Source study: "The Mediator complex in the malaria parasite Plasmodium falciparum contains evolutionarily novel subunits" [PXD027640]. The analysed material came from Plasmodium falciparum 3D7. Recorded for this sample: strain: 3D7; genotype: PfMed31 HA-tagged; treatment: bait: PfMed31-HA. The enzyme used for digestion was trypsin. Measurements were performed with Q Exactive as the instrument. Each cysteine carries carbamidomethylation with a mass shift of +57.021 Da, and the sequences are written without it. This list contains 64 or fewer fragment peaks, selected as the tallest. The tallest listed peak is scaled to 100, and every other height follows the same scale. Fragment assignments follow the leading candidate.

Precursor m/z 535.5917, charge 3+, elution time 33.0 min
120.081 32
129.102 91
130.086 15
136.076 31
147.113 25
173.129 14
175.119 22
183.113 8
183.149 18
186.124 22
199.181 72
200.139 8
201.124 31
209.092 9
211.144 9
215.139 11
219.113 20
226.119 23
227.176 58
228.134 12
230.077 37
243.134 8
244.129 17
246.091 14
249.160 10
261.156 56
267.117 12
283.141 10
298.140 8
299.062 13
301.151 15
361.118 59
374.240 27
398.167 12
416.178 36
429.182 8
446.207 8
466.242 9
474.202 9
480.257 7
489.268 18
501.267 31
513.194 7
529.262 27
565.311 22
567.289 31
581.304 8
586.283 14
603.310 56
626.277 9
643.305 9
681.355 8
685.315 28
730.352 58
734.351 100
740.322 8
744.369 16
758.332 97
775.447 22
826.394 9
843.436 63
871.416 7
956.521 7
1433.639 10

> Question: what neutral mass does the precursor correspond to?
The m/z less the proton mass (1.00728), all multiplied by 3, is 1603.753 Da.

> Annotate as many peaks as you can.
734.35 [y6]; 758.33 [b7]; 129.10 [y1-H2O]; 361.12 [int. MND]; 261.16 [y2]; 603.31 [y5]; 416.18 [b4]; 501.27 [a5]; 529.26 [b5]; 374.24 [y3]; 147.11 [y1]; 186.12 [b2]; 489.27 [y4]; 244.13 [y2-NH3]; 301.15 [b3]; 130.09 [y1-NH3]; 586.28 [y5-NH3]; 398.17 [b4-H2O]; 283.14 [b3-H2O]; 626.28 [b6-NH3]; 643.31 [b6]; 474.20 [int. NDIM]; 740.32 [b7-H2O]; 871.42 [b8]

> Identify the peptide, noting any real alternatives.
GKDDINDIMNDLNK [99%]

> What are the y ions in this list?
y1, y2, y3, y4, y5 and y6.